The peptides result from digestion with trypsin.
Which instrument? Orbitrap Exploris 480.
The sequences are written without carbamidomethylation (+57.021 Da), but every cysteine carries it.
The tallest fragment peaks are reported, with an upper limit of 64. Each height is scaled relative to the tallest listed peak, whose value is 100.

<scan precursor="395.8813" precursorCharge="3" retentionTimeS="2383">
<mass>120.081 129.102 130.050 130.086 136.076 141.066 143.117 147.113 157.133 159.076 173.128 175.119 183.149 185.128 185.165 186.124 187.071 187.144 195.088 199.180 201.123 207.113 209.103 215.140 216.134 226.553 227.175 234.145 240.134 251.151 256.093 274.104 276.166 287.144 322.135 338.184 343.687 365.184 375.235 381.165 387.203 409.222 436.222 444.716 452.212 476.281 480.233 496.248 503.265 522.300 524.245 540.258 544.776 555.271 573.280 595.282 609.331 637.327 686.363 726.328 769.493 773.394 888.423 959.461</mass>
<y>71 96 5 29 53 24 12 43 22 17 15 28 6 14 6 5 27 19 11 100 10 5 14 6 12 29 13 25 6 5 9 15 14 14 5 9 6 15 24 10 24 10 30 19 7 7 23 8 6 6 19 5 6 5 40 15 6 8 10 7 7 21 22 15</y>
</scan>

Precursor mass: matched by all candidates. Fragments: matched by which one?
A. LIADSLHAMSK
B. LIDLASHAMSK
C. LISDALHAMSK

A, peptide LIADSLHAMSK. b and y ions with a match: 15 for A, 9 for B and 11 for C.

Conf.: 99%
Fragment matches: a2 199.180, y1-H2O 129.102, y1 147.113, y5 573.280, y4 436.222, y1-NH3 130.086, y2 234.145, y7++ 387.203, y9++ 480.233, y8 888.423, y7 773.394, y8++ 444.716, int. ADS 274.104, y9 959.461, y3 365.184, y5++ 287.144, b2 227.175, y2-H2O 216.134, y6 686.363, int. SLHA 409.222, int. SLH 338.184, int. ADS-H2O 256.093, y6++ 343.687, y5-H2O 555.271